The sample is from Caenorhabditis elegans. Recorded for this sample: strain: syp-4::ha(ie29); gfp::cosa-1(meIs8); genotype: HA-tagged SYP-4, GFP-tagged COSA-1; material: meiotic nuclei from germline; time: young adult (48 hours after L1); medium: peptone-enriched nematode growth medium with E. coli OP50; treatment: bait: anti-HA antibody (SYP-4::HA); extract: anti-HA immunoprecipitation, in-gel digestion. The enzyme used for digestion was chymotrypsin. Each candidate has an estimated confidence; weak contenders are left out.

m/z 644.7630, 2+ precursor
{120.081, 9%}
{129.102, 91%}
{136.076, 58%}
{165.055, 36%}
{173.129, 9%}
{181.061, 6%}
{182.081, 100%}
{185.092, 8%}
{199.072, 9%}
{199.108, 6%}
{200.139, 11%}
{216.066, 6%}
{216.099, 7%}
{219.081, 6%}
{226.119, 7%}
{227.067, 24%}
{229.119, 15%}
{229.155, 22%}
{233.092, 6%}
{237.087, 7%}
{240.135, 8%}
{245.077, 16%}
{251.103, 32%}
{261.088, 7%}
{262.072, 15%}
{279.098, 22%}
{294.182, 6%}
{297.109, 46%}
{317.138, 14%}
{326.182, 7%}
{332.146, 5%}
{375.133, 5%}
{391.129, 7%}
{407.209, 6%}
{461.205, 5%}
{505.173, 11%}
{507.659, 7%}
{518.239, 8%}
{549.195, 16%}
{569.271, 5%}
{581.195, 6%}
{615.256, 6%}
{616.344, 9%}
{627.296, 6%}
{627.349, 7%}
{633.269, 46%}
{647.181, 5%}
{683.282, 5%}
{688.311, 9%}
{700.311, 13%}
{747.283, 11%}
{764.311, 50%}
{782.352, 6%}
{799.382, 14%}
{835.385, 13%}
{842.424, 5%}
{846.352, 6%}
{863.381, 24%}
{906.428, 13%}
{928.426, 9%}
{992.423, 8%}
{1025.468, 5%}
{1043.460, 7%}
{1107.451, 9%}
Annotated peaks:
m/z 182.081: y1
m/z 297.109: y2
m/z 518.239: b4
m/z 633.269: b5
m/z 317.138: b5++
m/z 764.311: b6
m/z 863.381: b7
m/z 992.423: b8
m/z 1107.451: b9
m/z 279.098: y2-H2O
m/z 226.119: b2-NH3
m/z 326.182: b3-CH4SO
m/z 569.271: b5-CH4SO
m/z 615.256: b5-H2O
m/z 700.311: b6-CH4SO
m/z 747.283: b6-NH3
m/z 799.382: b7-CH4SO
m/z 846.352: b7-NH3
m/z 928.426: b8-CH4SO
m/z 835.385: a7
m/z 227.067: internal-ED-H2O
m/z 229.119: internal-VE
m/z 245.077: internal-ED
m/z 375.133: internal-QDM
m/z 391.129: internal-M(ox)QD
m/z 505.173: internal-NM(ox)QD
m/z 136.076: immonium Y
Sequence: KNM(ox)QDMVEDY
Est. probability: 99%
Close rivals: none found
Modifications: oxidation on M3
Chemical formula: C52H81N13O21S2
Calculated monoisotopic mass: 1287.5111 Da
Mass error: +0.2 ppm
Matched intensity: 56%
Backbone bonds with an ion: 6 of 9
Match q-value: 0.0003
Source protein: Keratin, type II cytoskeletal 1 (KRT1, P04264)
Location: 257-266
Species: Homo sapiens
Measured neutral mass: 1287.511 Da
Order not shown by the fragments: K1-Q4